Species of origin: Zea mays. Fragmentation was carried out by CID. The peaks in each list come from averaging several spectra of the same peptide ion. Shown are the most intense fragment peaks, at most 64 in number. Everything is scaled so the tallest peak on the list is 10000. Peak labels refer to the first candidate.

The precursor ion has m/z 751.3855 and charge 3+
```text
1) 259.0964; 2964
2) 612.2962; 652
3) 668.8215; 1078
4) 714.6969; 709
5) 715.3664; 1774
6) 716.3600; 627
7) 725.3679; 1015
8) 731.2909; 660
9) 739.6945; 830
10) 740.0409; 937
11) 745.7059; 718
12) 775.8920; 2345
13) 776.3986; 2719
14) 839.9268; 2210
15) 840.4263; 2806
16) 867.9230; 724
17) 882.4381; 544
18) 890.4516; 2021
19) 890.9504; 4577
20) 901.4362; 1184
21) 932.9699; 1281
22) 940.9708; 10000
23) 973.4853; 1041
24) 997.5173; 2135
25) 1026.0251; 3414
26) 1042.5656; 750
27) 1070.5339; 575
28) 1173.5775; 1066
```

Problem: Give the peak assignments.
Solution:
715.3664  y7
901.4362  y8 +W
612.2962  y11++ +NHA
668.8215  y12++ +L
725.3679  y13++ +L
775.8920  y14++ +T
839.9268  y15++ +Q
890.4516  y16++ +T
940.9708  y17++ +T
997.5173  y18++ +I
1026.0251  y19++ +G
259.0964  b3 +NSG
716.3600  y13-H2O++
745.7059  parent-NH3+++
776.3986  y14++ isotope
840.4263  y15++ isotope

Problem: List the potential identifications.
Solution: {"NSGITTQTLLNHAWTSAATHK": 0.99}

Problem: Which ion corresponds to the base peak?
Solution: The peak at m/z 940.9708 is y17++: the last 17 residues (TTQTLLNHAWTSAATHK), charge 2+.

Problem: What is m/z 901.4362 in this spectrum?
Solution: The annotation at m/z 901.4362 is y8, which stands for the last 8 residues (WTSAATHK), charge 1+.